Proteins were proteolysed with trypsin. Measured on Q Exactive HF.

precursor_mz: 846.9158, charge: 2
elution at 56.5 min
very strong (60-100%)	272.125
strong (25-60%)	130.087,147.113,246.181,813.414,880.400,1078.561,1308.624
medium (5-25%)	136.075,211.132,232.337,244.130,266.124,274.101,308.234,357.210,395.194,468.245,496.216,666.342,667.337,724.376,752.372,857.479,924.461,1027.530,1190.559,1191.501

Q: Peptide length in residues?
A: Residues: 14.

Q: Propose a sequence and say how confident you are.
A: GDVITEHQFYEQVK, probability 99%

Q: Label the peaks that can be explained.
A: 130.087 y1-NH3, 136.075 imm Y, 147.113 y1, 244.130 a3, 246.181 y2, 266.124 HQ internal, 272.125 b3, 357.210 y3-NH3, 468.245 b5-H2O, 496.216 TEHQ internal, 666.342 y5, 813.414 y6, 1190.559 b10, 1308.624 y10

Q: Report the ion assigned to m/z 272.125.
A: m/z 272.125 = b3; the first 3 residues (GDV), charge 1+.